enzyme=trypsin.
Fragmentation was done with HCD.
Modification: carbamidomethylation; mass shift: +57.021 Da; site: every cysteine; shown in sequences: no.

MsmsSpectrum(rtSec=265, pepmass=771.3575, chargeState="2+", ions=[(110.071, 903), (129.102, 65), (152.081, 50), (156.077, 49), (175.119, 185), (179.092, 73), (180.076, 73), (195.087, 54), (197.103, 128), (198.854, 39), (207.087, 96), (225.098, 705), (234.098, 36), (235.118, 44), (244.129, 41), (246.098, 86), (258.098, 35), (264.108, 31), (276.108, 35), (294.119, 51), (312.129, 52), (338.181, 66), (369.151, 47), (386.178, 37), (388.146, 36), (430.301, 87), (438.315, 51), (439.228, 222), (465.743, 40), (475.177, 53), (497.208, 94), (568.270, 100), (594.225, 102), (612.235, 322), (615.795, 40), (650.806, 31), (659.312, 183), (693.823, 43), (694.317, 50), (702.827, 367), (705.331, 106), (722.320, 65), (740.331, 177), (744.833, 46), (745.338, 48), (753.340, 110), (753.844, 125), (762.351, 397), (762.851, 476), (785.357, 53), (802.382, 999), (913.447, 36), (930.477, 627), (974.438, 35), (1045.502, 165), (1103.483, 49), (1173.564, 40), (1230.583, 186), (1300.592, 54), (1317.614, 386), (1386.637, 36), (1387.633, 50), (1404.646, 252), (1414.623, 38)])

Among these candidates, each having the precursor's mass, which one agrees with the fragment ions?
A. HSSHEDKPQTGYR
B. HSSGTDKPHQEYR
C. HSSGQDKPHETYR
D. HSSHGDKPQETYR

Answer: C (HSSGQDKPHETYR). Ion matches (b and y): 10 for A, 12 for B, 24 for C and 14 for D.

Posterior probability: 99%
Peaks accounted for: 110.071 (H immonium), 175.119 (y1), 197.103 (a2), 207.087 (b2-H2O), 225.098 (b2), 235.118 (int(PH)), 244.129 (int(DK)), 294.119 (b3-H2O), 312.129 (b3), 338.181 (y2), 369.151 (b4), 388.146 (int(SGQD)), 439.228 (y3), 465.743 (y7++), 497.208 (b5), 568.270 (y4), 594.225 (b6-H2O), 612.235 (b6), 615.795 (y10++), 659.312 (y11++), 693.823 (y12-H2O++), 694.317 (y12-NH3++), 702.827 (y12++), 705.331 (y5), 722.320 (b7-H2O), 740.331 (b7), 762.351 (parent-H2O++), 762.851 (parent-H2O++ 13C), 785.357 (y6-NH3), 802.382 (y6), 913.447 (y7-NH3), 930.477 (y7), 974.438 (b9), 1045.502 (y8), 1103.483 (b10), 1173.564 (y9), 1230.583 (y10), 1300.592 (y11-NH3), 1317.614 (y11), 1386.637 (y12-H2O), 1387.633 (y12-H2O 13C), 1404.646 (y12)